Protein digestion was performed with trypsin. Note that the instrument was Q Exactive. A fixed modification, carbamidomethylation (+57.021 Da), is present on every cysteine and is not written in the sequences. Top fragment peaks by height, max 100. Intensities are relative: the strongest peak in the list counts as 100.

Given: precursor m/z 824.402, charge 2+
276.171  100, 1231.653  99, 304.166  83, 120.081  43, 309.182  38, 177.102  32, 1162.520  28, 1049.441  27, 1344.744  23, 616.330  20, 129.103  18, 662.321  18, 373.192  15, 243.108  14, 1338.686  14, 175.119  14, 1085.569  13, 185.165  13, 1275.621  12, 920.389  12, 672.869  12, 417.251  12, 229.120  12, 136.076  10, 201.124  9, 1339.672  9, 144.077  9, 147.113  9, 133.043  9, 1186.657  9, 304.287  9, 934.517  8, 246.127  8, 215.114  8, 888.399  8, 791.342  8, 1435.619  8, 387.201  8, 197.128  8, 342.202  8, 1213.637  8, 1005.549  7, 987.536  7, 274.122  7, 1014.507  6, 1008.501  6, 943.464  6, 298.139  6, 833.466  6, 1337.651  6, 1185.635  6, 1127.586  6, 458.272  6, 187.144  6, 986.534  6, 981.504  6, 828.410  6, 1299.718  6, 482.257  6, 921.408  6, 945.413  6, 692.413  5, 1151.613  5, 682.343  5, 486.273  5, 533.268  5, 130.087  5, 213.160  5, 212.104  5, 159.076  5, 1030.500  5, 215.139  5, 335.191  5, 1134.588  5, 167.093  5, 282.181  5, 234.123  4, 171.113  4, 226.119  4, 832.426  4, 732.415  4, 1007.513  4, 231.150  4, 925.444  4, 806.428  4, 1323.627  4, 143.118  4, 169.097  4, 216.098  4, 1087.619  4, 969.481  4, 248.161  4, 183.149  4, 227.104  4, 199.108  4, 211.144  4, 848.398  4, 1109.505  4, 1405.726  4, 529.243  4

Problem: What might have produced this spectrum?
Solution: LVCLLEEEEQTER
Confidence: high

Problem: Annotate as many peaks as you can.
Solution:
133.043 Imm-C(cam)
175.119 y1
185.165 a2
213.160 b2
304.166 y2
373.192 b3
387.201 y3-18
486.273 b4
533.268 y4
662.321 y5
791.342 y6
920.389 y7
1049.441 y8
1162.520 y9
1275.621 y10
1435.619 y11

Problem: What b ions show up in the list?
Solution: b2, b3 and b4.